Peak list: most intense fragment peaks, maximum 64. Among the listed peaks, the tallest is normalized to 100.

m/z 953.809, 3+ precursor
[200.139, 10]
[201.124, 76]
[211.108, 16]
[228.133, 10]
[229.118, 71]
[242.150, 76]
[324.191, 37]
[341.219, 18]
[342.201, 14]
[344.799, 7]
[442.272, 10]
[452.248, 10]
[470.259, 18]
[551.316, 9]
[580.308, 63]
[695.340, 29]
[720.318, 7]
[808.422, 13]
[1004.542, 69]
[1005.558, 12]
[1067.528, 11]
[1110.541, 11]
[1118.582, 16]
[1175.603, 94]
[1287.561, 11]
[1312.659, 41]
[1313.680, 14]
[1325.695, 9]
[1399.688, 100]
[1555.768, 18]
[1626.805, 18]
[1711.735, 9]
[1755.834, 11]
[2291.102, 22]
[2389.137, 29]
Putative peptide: EVIQVASVDYEAGVSHGNPVIDYLER 99%
Modified residues: none
Matched intensity: 88%
Backbone bonds with an ion: 16 of 25
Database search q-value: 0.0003
Peaks accounted for: 580.308 [y4+]; 695.340 [y5+]; 808.422 [y6+]; 1004.542 [y8+]; 1118.582 [y9+]; 1175.603 [y10+]; 1312.659 [y11+]; 1399.688 [y12+]; 1555.768 [y14+]; 1626.805 [y15+]; 1755.834 [y16+]; 1110.541 [y20++]; 2291.102 [y21+]; 229.118 [b2+]; 342.201 [b3+]; 470.259 [b4+]; 211.108 [b2-H2O+]; 324.191 [b3-H2O+]; 452.248 [b4-H2O+]; 551.316 [b5-H2O+]; 201.124 [a2+]; 200.139 [int. QV-CO]; 228.133 [int. QV]; 242.150 [int. IQ]; 341.219 [int. VIQ]

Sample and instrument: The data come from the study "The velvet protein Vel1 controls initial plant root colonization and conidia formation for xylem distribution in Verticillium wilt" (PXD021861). The biological source of the sample is Verticillium dahliae JR2. Sample conditions: strain: JR2; material: mycelium; medium: potato dextrose medium; time: 72 h growth; extract: GFP-Trap affinity pull-down. Enzyme used for proteolysis: trypsin. Spectrometer: Q Exactive HF. Processing: isotope clusters collapsed and converted to charge 1; other peaks left as measured.